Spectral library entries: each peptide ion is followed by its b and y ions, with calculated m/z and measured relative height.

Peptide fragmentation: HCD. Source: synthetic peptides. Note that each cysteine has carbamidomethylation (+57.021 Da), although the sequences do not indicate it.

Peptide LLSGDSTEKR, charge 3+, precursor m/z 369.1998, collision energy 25
175.1190:6 <y1+>
227.1754:8 <b2+>
303.2139:10 <y2+>
310.6718:10 <y5++>
368.1852:8 <y6++>
396.6960:19 <y7++>
432.2565:4 <y3+>
440.2120:100 <y8++>
496.7540:24 <y9++>
533.3042:6 <y4+>
620.3362:12 <y5+>
735.3632:8 <y6+>
792.3846:10 <y7+>
879.4166:6 <y8+>

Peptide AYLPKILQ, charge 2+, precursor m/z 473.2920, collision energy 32
147.0764:20 <y1+>
235.1077:70 <b2+>
260.1605:10 <y2+>
299.6998:9 <y5++>
348.1918:5 <b3+>
356.2418:3 <y6++>
373.2445:5 <y3+>
501.3395:10 <y4+>
598.3923:100 <y5+>
686.4236:4 <b6+>
711.4763:30 <y6+>

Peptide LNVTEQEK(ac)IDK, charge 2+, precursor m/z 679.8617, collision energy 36
147.1128:7 <y1+>
228.1343:100 <b2+>
262.1397:18 <y2+>
327.2027:7 <b3+>
375.2238:11 <y3+>
545.3293:24 <y4+>
674.3719:14 <y5+>
802.4305:15 <y6+>
931.4731:20 <y7+>
1032.5208:39 <y8+>
1131.5892:14 <y9+>
1245.6321:3 <y10+>

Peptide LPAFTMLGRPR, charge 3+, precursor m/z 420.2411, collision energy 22
211.1441:9 <b2+>
415.7369:9 <y7++>
489.2711:26 <y8++>
524.7897:91 <y9++>
573.3160:100 <y10++>

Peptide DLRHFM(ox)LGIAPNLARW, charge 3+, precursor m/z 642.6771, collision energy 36
205.0972:8 <y1+>
261.6428:5 <b4++>
335.1770:31 <b5++>
378.7112:32 <y6++>
385.2194:8 <b3+>
408.6947:69 <b6++>
432.2354:7 <y3+>
465.2367:20 <b7++>
493.7475:66 <b8++>
522.2783:32 <b4+>
545.3195:11 <y4+>
550.2895:8 <b9++>
659.3624:19 <y5+>
669.3467:17 <b5+>
756.4152:100 <y6+>
771.4059:8 <y13++>
816.3821:7 <b6+>
827.4523:39 <y7+>
940.5363:11 <y8+>
986.4877:15 <b8+>
997.5578:16 <y9+>
1099.5717:5 <b9+>
1110.6418:10 <y10+>

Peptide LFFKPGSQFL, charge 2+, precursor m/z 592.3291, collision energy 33
132.1019:11 <y1+>
261.1598:44 <b2+>
279.1703:33 <y2+>
453.2476:8 <b8++>
648.3351:100 <y6+>
776.4301:30 <y7+>
777.4294:7 <b7+>
905.4880:43 <b8+>
923.4985:67 <y8+>
1070.5669:16 <y9+>

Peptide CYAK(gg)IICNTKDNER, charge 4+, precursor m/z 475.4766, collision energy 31
175.1190:10 <y1+>
304.1616:3 <y2+>
319.1418:4 <b4++>
324.1013:19 <b2+>
331.1668:2 <y5++>
346.1541:2 <y8+++>
375.6838:3 <b5++>
381.6907:4 <y6++>
383.8488:2 <y9+++>
395.1384:17 <b3+>
418.2045:12 <y3+>
432.2258:1 <b6++>
438.7121:16 <y7++>
502.2561:3 <y11+++>
518.7275:100 <y8++>
525.9351:5 <y12+++>
533.2314:26 <y4+>
575.2695:83 <y9++>
631.8115:47 <y10++>
637.2762:5 <b4+>
661.3264:15 <y5+>
750.3604:5 <b5+>
762.3741:15 <y6+>
876.4170:15 <y7+>
1036.4476:7 <y8+>
1149.5317:2 <y9+>

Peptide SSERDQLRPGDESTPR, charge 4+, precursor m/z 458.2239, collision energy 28
136.5895:3 <y2++>
175.0713:8 <b2+>
175.1190:7 <y1+>
187.1133:2 <y3++>
272.1717:41 <y2+>
352.1539:1 <b6++>
373.2194:15 <y3+>
414.5338:2 <b11+++>
429.7012:2 <y8++>
457.5480:2 <b12+++>
460.2514:25 <y4+>
486.7465:6 <b8++>
507.7518:3 <y9++>
509.5938:8 <y13+++>
535.2729:3 <b9++>
552.6080:86 <y14+++>
563.7836:3 <b10++>
564.2938:11 <y10++>
575.2420:3 <b5+>
581.6187:100 <y15+++>
589.2940:5 <y5+>
621.2971:60 <b11++>
628.3231:5 <y11++>
685.8184:40 <b12++>
729.3344:15 <b13++>
779.8582:1 <b14++>
858.3952:2 <y8+>

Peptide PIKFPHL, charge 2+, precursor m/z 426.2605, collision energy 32
132.1019:4 <y1+>
211.1441:15 <b2+>
269.1608:57 <y2+>
321.1921:3 <y5++>
339.2391:3 <b3+>
360.7132:7 <b6++>
366.2136:100 <y3+>
377.7342:2 <y6++>
486.3075:5 <b4+>
513.2820:16 <y4+>
641.3770:40 <y5+>
754.4610:15 <y6+>

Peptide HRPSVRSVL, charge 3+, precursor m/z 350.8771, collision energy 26
132.1019:62 <y1+>
147.5873:50 <b2++>
239.6297:6 <b4++>
289.1639:3 <b5++>
294.1673:25 <b2+>
367.2144:25 <b6++>
379.2320:31 <y7++>
410.7305:66 <b7++>
457.2825:91 <y8++>
460.2647:100 <b8++>
474.3035:16 <y4+>
478.2521:3 <b4+>
573.3719:9 <y5+>
660.4039:19 <y6+>
757.4567:41 <y7+>

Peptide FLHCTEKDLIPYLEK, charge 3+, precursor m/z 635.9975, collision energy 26
147.1128:7 <y1+>
261.1598:7 <b2+>
276.1554:5 <y2+>
325.1814:12 <y5++>
389.2395:5 <y3+>
398.2187:10 <b3+>
458.7209:5 <b7++>
516.2344:24 <b8++>
552.3028:2 <y4+>
559.8264:5 <y9++>
572.7764:37 <b9++>
629.3184:29 <b10++>
649.3555:100 <y5+>
754.8869:15 <y12++>
759.3765:5 <b12++>
762.4396:12 <y6+>
788.3396:10 <b6+>
815.9185:2 <b13++>
823.4163:49 <y13++>
875.5237:7 <y7+>
879.9584:5 <y14++>
916.4346:5 <b7+>
990.5506:10 <y8+>
1031.4615:5 <b8+>
1144.5455:7 <b9+>
1257.6296:5 <b10+>